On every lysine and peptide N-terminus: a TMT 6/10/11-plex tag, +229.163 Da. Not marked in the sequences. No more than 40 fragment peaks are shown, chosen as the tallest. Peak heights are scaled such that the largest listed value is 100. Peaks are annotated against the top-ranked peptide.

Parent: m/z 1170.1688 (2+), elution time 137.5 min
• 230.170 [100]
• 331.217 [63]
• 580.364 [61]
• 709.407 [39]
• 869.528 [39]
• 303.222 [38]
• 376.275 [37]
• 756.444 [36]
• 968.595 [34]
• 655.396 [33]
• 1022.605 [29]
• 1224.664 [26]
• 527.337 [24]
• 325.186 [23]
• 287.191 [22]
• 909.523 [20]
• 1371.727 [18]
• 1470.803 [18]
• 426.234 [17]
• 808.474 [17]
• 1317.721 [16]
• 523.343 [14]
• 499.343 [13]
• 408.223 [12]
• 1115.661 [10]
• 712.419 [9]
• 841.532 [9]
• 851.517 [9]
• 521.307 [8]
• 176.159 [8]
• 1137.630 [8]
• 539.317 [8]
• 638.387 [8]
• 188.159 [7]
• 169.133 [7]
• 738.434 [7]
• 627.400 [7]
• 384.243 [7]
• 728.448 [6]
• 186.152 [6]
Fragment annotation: 376.275 is y1 +K | 523.343 is y2 +F | 580.364 is y3 +G | 709.407 is y4 +E | 808.474 is y5 +V | 909.523 is y6 +T | 1022.605 is y7 +L | 1137.630 is y8 +D | 1224.664 is y9 +S | 1371.727 is y10 +F | 1470.803 is y11 +V | 331.217 is b1 +T | 527.337 is b3 +PV | 655.396 is b4 +Q | 756.444 is b5 +T | 869.528 is b6 +I | 968.595 is b7 +V | 1115.661 is b8 +F | 1317.721 is b10 +SD | 738.434 is b5-H2O | 851.517 is b6-H2O | 303.222 is a1 | 499.343 is a3 | 627.400 is a4 | 728.448 is a5 | 841.532 is a6 | 325.186 is int PVQ | 426.234 is int PVQT | 539.317 is int PVQTI | 638.387 is int PVQTIV | 230.170 is cleaved tag
Proposed peptide: TPVQTIVFSDLTVEGFK - 0.99
Elemental formula: C103[13C]8H177N21[15N]2O31 | Monoisotopic mass: 2338.3190 Da | Mass error: +1.7 ppm | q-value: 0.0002 | Observed mass: 2338.323 Da | Residues the ladder does not order: P2-V3

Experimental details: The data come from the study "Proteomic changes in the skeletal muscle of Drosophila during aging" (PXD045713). The sample is from Drosophila melanogaster. Proteins were digested with trypsin. Tandem mass spectra were obtained on Orbitrap Fusion by means of HCD fragmentation.